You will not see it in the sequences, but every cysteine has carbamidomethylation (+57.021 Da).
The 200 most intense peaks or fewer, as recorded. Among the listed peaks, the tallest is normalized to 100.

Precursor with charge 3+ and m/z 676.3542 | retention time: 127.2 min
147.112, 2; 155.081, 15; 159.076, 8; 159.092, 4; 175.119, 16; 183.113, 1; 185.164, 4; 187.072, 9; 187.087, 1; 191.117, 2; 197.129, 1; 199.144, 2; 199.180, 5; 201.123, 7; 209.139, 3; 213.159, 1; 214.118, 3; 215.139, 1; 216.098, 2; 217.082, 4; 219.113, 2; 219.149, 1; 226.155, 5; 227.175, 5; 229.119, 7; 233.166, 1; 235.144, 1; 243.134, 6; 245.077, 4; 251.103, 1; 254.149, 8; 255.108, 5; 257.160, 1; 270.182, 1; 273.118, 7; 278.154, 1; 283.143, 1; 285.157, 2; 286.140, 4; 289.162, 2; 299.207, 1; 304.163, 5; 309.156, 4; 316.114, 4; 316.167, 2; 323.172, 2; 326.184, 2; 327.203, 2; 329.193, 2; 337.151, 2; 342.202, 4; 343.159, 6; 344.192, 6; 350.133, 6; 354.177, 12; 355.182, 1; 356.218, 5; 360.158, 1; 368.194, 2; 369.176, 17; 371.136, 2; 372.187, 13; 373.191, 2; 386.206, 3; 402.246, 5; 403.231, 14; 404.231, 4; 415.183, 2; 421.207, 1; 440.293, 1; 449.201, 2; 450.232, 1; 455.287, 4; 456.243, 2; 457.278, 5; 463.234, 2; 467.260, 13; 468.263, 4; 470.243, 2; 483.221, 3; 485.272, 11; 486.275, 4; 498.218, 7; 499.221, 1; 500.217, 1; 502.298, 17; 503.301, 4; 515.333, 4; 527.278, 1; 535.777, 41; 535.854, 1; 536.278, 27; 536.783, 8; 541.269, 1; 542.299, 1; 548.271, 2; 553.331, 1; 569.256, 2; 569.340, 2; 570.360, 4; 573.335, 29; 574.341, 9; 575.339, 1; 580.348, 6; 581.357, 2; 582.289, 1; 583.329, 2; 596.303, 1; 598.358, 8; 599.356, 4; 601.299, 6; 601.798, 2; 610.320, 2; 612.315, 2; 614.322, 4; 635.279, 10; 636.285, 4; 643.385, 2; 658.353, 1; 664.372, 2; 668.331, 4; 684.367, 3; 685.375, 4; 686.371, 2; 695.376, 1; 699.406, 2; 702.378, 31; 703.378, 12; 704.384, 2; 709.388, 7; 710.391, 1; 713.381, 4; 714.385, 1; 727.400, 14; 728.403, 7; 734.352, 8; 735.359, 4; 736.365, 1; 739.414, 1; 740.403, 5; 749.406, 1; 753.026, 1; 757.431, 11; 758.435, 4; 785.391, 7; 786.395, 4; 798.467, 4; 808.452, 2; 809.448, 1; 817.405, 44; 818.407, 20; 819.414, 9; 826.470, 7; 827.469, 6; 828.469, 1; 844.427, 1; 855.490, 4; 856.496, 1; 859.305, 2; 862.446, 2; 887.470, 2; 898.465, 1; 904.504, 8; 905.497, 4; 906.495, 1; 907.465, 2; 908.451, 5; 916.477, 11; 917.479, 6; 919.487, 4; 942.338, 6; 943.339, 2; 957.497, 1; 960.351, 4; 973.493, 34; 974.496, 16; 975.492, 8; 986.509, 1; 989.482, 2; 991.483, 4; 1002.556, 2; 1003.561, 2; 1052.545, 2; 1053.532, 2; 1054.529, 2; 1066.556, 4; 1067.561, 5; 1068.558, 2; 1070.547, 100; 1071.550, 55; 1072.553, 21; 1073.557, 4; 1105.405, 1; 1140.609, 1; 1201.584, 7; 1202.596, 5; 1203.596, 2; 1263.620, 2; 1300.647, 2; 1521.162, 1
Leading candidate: SAGGVLIEVMPGVDEAVVER
Confidence in the match: 0.99
Mods: none; Formula: C87H147N23O30S; Backbone bonds with an ion: 18 of 19; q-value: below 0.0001; Measured neutral mass: 2026.041 Da; Order not shown by the fragments: S1-A2
Fragment matches:
int. PG	155.081
b2	159.076
y1	175.119
int. VL-CO	185.164
int. VV	199.144
int. LI-CO	199.180
int. EV-CO	201.123
int. VL	213.159
int. GGV	214.118
int. IE-CO	215.139
b3	216.098
int. DE-CO	217.082
int. LI	227.175
int. EV	229.119
int. IE	243.134
int. DE	245.077
int. PGV	254.149
b4-H2O	255.108
int. GVL	270.182
b4	273.118
int. AGGV	285.157
y2	304.163
int. DEA	316.114
int. GGVL	327.203
int. IEV	342.202
a5	344.192
b5-H2O	354.177
b5-H2O iso1	355.182
int. LIE	356.218
int. EVM	360.158
int. PGVD	369.176
b5	372.187
b5 iso1	373.191
y3-NH3	386.206
y3	403.231
y3 iso1	404.231
int. VDEA	415.183
y8-NH3^2	450.232
int. VLIE	455.287
a6	457.278
b6-H2O	467.260
b6-H2O iso1	468.263
b6	485.272
b6 iso1	486.275
int. PGVDE	498.218
int. PGVDE iso1	499.221
y4	502.298
y4 iso1	503.301
y10^2	535.777
y10^2 iso1	536.278
y10^2 iso2	536.783
int. PGVDEA	569.256
a7	570.360
y5	573.335
y5 iso1	574.341
y5 iso2	575.339
b7-H2O	580.348
b7	598.358
b7 iso1	599.356
y11^2	601.299
y11^2 iso1	601.798
y6-H2O	684.367
a8	699.406
y6	702.378
y6 iso1	703.378
y6 iso2	704.384
b8-H2O	709.388
b8-H2O iso1	710.391
b8	727.400
b8 iso1	728.403
a9	798.467
b9-H2O	808.452
y7	817.405
y7 iso1	818.407
y7 iso2	819.414
b9	826.470
b9 iso1	827.469
b9 iso2	828.469
y8-H2O	898.465
y8	916.477
y8 iso1	917.479
b10	957.497
y9	973.493
y9 iso1	974.496
y9 iso2	975.492
y10-H2O	1052.545
y10-NH3	1053.532
y10-NH3 iso1	1054.529
y10	1070.547
y10 iso1	1071.550
y10 iso2	1072.553
y10 iso3	1073.557
y11	1201.584
y11 iso1	1202.596
y11 iso2	1203.596
y12	1300.647

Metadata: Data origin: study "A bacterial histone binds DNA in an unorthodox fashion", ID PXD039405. Recorded for this sample: organism: Bdellovibrio bacteriovorus; material: cells; extract: whole cell extract; method: Q Exactive, HCD, 120 min gradient. Digest: trypsin. Which fragmentation method? HCD.